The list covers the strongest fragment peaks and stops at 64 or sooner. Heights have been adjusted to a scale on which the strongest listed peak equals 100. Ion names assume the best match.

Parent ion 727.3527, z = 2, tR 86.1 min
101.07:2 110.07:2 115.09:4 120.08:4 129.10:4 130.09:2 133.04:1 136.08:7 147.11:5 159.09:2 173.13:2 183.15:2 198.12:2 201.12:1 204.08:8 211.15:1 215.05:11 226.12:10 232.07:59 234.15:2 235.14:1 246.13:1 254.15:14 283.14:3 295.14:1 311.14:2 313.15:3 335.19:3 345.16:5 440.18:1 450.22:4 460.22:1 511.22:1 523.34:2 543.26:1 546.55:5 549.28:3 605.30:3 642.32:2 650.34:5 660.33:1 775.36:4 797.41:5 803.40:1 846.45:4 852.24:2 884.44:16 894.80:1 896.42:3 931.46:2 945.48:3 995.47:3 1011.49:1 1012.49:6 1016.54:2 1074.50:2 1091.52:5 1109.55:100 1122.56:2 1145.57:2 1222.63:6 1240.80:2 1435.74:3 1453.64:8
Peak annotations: 147.11 y1; 234.15 y2; 335.19 y3; 450.22 y4; 549.28 y5; 650.34 y6; 797.41 y7; 884.44 y8; 1012.49 y9; 1109.55 y10; 1222.63 y11; 232.07 b2; 345.16 b3; 129.10 y1-H2O; 130.09 y1-NH3; 995.47 y9-NH3; 204.08 a2; 173.13 int TV-CO; 183.15 int IP-CO; 198.12 int PQ-CO; 201.12 int TV; 211.15 int IP; 226.12 int PQ; 295.14 int PQS-H2O; 313.15 int PQS; 460.22 int PQSF; 101.07 imm Q; 120.08 imm F; 133.04 imm C(cam)
Best hit: AC[Carbamidomethyl]IPQSFTVDTSK (almost certain, 99%)
PTMs: carbamidomethylation on C2; Elemental formula: C62H100N16O22S; Theoretical neutral mass: 1452.6919 Da; Precursor error: -0.7 ppm; Protein match: Filamin B (Flnb, A0A0G2JXT8); Protein's organism: Rattus norvegicus; Observed mass: 1452.691 Da

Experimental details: The sample was obtained from Rattus norvegicus. For digestion, trypsin was used. Acquisition instrument: Q Exactive.